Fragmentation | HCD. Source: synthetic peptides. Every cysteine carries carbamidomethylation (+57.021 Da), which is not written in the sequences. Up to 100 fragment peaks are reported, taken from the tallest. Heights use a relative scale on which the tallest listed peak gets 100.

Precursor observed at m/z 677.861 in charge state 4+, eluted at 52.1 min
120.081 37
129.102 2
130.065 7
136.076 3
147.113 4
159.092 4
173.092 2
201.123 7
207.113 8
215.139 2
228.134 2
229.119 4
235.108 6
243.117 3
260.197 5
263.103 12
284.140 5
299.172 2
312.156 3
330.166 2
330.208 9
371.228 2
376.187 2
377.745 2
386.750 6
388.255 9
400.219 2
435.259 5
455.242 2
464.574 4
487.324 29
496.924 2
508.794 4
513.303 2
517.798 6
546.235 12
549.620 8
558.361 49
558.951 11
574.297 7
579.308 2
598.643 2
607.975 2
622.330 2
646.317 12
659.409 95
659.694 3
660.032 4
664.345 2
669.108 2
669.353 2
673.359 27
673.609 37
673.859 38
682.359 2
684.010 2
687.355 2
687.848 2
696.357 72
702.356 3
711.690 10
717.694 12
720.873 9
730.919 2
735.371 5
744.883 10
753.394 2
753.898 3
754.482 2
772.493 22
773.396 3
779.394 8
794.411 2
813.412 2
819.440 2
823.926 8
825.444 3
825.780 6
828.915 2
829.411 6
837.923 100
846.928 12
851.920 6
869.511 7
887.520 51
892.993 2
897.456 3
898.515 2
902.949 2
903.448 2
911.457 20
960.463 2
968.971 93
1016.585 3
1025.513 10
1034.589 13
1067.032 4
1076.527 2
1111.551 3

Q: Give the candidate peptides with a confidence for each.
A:
1. AYGKNLSQERPFPWFDLTAVQLK (confidence 99%)

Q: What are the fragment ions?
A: 120.081 imm F; 129.102 y1-H2O; 136.076 imm Y; 147.113 y1; 159.092 imm W; 173.092 internal TA; 201.123 internal LS; 207.113 a2; 215.139 internal LT; 228.134 internal NL; 229.119 internal DL; 235.108 b2; 260.197 y2; 263.103 internal FD; 284.140 internal PW; 299.172 internal AVQ; 312.156 internal DLT-H2O; 330.166 internal DLT; 330.208 y6^2; 371.228 y3-NH3; 376.187 internal FDL; 377.745 y7-H2O^2; 386.750 y7^2; 388.255 y3; 400.219 internal TAVQ; 435.259 y8-H2O^2; 464.574 b12^3; 487.324 y4; 496.924 b13^3; 508.794 y9-H2O^2; 517.798 y9^2; 546.235 internal PWFD; 558.361 y5; 558.951 b14^3; 574.297 b10^2; 607.975 b15^3; 646.317 b16^3; 659.409 y6; 673.359 parent-H2O^4; 673.609 parent-NH3^4; 673.859 parent-NH3^4+i; 684.010 b17^3; 687.355 b12-H2O^2; 687.848 b12-NH3^2; 696.357 b12^2; 717.694 b18^3; 744.883 b13^2; 754.482 y7-H2O; 772.493 y7; 825.444 y21^3; 825.780 y21^3+i; 828.915 b14-H2O^2; 829.411 b14-NH3^2; 837.923 b14^2; 869.511 y8-H2O; 887.520 y8; 902.949 b15-NH3^2; 903.448 b15-NH3^2+i; 911.457 b15^2; 960.463 b16-NH3^2; 968.971 b16^2; 1016.585 y9-H2O; 1025.513 b17^2; 1034.589 y9; 1067.032 b18-H2O^2; 1111.551 b19^2

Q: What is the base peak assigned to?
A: It is b14^2 at m/z 837.923: the first 14 residues (AYGKNLSQERPFPW), charge 2+.